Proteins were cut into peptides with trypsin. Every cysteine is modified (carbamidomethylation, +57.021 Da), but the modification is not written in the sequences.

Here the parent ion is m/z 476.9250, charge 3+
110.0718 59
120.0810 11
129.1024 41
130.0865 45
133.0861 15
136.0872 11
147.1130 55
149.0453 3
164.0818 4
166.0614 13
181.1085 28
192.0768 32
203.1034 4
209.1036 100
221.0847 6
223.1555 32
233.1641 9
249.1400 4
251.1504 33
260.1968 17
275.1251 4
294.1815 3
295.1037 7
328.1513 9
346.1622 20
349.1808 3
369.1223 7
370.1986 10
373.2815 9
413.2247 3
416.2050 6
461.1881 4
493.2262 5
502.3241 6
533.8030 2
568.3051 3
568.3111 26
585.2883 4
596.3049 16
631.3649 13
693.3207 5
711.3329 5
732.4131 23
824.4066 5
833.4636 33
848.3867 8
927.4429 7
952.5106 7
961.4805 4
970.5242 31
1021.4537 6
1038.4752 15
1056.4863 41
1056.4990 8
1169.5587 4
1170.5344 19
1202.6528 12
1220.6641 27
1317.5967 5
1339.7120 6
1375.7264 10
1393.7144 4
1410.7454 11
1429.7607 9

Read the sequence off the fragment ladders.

Taking the precursor at m/z 476.9250 with its charge of 3+, we get a neutral mass of 1427.753 Da.

y fragments, read from the C-terminus, starting with one water and one proton (19.018):
y1 147.1130: +128.0952 = K
y2 260.1968: +113.0838 = L/I
y3 373.2815: +113.0847 = L/I
y4 502.3241: +129.0426 = E
y5 631.3649: +129.0408 = E
y6 732.4131: +101.0482 = T
y7 833.4636: +101.0505 = T
y8 970.5242: +137.0606 = H
y10 1220.6641: +250.1399 = a gap (could be H + L/I, in either order)
Subtracting the last y ion from MH+: 208.10 = a gap (could be A + H, in either order)

Start at 1.007 (a proton) and follow the b series from the N-terminus:
b2 209.1036: +208.0963 = a gap (could be A + H, in either order)
b3 346.1622: +137.0586 = H
b5 596.3049: +250.1427 = a gap (could be H + L/I, in either order)
b(n) 927.4429: +331.1380 = a gap, not read here
b(n) 1056.4863: +129.0434 = E
Spacing between the final b ion and MH+ minus water: 354.26 = a gap, not read here

Across the two ladders, b 346.1622 to the complement of y 970.5242: 113.08 = L/I

The steps fix <gap 208.0963>HLHTTEELLK, where a mass stands for residues that they leave open. L is written for L/I.

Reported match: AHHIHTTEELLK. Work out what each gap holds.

Gap 208.0963 -> AH (208.096)
Calculated mass 1427.752 Da; observed 1427.753 Da.

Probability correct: 99%
Assigned peaks: 209.1036: b2; 110.0718: imm(H); 147.1130: y1; 130.0865: y1-NH3; 129.1024: y1-H2O; 1056.4863: b9; 833.4636: y7; 251.1504: int HI; 223.1555: int HI-CO; 970.5242: y8; 181.1085: a2; 1220.6641: y10; 568.3111: a5; 732.4131: y6; 346.1622: b3; 260.1968: y2; 596.3049: b5; 1038.4752: b9-H2O; 631.3649: y5; 1202.6528: y10-H2O; 328.1513: b3-H2O; 373.2815: y3; 952.5106: y8-H2O; 927.4429: b8; 1339.7120: y11-H2O; 502.3241: y4; 585.2883: b10++; 203.1034: int TT; 275.1251: int HH; 461.1881: int TTEE; 349.1808: b6++